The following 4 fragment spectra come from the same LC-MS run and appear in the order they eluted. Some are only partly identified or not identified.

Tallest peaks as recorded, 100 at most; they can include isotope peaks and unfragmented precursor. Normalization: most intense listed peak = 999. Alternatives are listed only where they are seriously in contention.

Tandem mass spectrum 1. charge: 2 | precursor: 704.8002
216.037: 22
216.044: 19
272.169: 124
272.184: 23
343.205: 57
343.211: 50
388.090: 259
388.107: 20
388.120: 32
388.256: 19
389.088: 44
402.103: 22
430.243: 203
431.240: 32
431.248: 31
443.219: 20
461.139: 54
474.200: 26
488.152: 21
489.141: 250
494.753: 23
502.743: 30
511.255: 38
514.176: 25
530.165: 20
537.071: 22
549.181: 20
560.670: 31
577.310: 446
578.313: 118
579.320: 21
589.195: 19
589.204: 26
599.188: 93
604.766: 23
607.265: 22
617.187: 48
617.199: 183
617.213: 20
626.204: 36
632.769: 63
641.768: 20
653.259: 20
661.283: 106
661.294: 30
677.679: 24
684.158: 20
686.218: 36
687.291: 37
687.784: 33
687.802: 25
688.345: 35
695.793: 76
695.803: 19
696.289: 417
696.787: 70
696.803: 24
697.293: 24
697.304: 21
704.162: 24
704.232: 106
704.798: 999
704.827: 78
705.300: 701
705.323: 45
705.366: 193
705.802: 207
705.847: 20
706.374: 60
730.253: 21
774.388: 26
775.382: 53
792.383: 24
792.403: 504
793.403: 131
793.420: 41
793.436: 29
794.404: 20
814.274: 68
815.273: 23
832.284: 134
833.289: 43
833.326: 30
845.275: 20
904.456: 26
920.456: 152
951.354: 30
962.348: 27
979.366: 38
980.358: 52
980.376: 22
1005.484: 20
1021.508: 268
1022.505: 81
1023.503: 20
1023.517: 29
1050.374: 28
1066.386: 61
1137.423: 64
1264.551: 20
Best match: SGY(+79.97)TQSQFSAPR
Confidence in the match: 0.99
Not ruled out: none
Theoretical neutral mass: 1407.5820 Da
Cleavages seen: 9 of 11
From protein: Caprin-1 (CAPRIN1, Q14444)
Peak annotations: 216.044 is Y(ph) immonium, 272.169 is y2, 343.211 is y3, 388.090 is b3, 430.243 is y4, 431.248 is y4 M+1, 489.141 is b4, 502.743 is y9-NH3^2, 511.255 is y9^2, 530.165 is int(GY(+79.97)TQ), 577.310 is y5, 578.313 is y5 M+1, 579.320 is y5 M+2, 589.204 is a5, 599.188 is b5-H2O, 617.199 is b5, 632.769 is y10^2, 661.283 is y11^2, 686.218 is b6-H2O, 688.345 is y6-NH3, 695.793 is parent-H2O^2, 696.289 is parent-NH3^2, 696.787 is parent-NH3^2 M+1, 697.293 is parent-NH3^2 M+2, 704.798 is parent^2, 705.300 is parent^2 M+1, 705.802 is parent^2 M+2, 774.388 is y7-H2O, 775.382 is y7-NH3, 792.403 is y7, 793.403 is y7 M+1, 794.404 is y7 M+2, 814.274 is b7-H2O, 815.273 is b7-H2O M+1, 832.284 is b7, 833.289 is b7 M+1, 920.456 is y8, 962.348 is b8-NH3, 979.366 is b8, 980.376 is b8 M+1, 1021.508 is y9, 1022.505 is y9 M+1, 1023.503 is y9 M+2, 1023.517 is y9 M+2, 1066.386 is b9, 1137.423 is b10, 1264.551 is y10

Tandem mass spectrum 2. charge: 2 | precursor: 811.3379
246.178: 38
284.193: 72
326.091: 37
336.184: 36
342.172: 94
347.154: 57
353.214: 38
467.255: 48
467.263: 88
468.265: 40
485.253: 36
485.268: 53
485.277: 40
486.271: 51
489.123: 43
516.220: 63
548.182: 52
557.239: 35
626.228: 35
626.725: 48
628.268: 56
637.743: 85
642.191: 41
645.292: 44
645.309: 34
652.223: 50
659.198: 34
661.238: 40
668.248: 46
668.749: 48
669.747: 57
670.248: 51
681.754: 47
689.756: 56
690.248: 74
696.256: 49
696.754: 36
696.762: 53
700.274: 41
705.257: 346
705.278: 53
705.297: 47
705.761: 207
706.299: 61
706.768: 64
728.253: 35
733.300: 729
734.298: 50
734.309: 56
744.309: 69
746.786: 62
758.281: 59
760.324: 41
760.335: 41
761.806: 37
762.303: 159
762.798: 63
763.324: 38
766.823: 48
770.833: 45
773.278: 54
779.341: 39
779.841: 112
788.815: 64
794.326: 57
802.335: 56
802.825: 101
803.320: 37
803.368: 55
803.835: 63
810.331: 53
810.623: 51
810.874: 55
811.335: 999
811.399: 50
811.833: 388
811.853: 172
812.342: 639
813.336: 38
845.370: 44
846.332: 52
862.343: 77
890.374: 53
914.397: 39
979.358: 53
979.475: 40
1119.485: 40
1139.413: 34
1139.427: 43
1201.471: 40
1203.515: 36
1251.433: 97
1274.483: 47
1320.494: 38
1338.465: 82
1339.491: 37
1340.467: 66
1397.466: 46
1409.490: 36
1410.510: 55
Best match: VLASNC(+57.02)DEPM(+15.99)Y(+79.97)VK
Confidence in the match: 0.99
Not ruled out: none
Theoretical neutral mass: 1620.6565 Da
Cleavages seen: 9 of 12
From protein: Small ribosomal subunit protein eS12 (RPS12, P25398)
Peak annotations: 246.178 is y2, 284.193 is b3, 353.214 is b4-H2O, 467.263 is b5-H2O, 468.265 is b5-H2O M+1, 485.268 is b5, 626.228 is y9^2, 626.725 is y9^2 M+1, 628.268 is b6-NH3, 637.743 is y10-CH4SO^2, 645.309 is b6, 661.238 is y10-NH3^2, 669.747 is y10^2, 670.248 is y10^2 M+1, 696.256 is y11-H2O^2, 696.754 is y11-H2O^2 M+1, 696.762 is y11-H2O^2 M+1, 705.257 is y11^2, 705.761 is y11^2 M+1, 733.300 is y5, 734.298 is y5 M+1, 734.309 is y5 M+1, 760.335 is b7, 761.806 is y12^2, 779.341 is parent-CH4SO^2, 802.335 is parent-H2O^2, 802.825 is parent-NH3^2, 803.320 is parent-NH3^2 M+1, 811.335 is parent^2, 811.833 is parent^2 M+1, 812.342 is parent^2 M+2, 862.343 is y6, 1251.433 is y9, 1274.483 is y10-CH4SO, 1338.465 is y10, 1409.490 is y11

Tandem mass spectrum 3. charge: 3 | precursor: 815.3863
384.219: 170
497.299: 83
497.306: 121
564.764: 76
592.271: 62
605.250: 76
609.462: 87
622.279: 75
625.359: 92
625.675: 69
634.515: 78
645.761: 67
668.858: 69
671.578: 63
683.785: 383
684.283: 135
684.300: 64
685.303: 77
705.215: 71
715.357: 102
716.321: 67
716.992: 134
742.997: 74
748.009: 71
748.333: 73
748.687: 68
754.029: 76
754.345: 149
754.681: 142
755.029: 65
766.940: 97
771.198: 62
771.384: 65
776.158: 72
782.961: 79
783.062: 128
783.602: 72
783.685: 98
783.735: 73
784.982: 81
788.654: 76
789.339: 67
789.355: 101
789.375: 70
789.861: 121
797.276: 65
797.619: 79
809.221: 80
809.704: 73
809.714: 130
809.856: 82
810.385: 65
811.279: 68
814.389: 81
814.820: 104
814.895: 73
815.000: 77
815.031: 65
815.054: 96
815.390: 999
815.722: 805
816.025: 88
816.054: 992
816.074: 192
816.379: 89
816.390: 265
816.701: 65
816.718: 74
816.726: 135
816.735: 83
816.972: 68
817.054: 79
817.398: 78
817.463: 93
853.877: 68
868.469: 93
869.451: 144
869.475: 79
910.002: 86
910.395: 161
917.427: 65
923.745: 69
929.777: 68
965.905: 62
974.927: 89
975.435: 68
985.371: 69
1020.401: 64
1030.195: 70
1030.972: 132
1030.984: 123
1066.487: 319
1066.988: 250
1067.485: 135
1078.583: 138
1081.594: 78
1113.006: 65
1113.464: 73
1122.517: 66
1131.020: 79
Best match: not identified

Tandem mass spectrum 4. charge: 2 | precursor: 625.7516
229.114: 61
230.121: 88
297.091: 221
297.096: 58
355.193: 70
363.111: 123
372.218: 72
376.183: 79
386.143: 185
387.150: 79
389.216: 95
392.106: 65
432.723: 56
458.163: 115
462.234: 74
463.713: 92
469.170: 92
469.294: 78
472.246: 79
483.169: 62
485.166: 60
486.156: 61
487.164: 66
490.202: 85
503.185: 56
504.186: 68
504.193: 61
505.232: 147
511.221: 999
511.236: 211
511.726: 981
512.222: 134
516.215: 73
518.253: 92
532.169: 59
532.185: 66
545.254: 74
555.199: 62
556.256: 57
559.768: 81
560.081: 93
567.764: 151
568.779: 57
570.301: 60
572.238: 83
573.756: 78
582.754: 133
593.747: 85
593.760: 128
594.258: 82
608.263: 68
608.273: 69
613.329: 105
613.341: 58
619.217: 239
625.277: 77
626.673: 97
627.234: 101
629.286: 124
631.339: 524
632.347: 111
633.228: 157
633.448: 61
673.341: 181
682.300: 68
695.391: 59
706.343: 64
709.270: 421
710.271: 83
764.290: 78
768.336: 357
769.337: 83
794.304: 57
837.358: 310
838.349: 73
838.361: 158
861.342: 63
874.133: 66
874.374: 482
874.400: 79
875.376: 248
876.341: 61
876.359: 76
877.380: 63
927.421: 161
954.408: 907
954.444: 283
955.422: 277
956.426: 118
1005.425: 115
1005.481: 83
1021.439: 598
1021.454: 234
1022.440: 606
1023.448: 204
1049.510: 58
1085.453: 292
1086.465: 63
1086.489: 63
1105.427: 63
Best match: Y(+79.97)GIKPEWMM(+15.99)
Confidence in the match: 0.95
Not ruled out: none
Theoretical neutral mass: 1249.4913 Da
Cleavages seen: 5 of 8
Peak annotations: 297.096 is y2, 386.143 is a3, 387.150 is a3 M+1, 483.169 is y3, 709.270 is y5, 710.271 is y5 M+1, 768.336 is b6, 769.337 is b6 M+1, 837.358 is y6, 838.361 is y6 M+1, 954.408 is b7, 1085.453 is b8, 1086.465 is b8 M+1

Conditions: organism=Homo sapiens. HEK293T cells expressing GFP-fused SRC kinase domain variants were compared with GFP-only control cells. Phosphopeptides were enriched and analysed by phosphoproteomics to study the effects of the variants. The sample: strain: HEK293T; material: cell lysate; extract: TiO2 phosphopeptide enrichment. Protease: trypsin.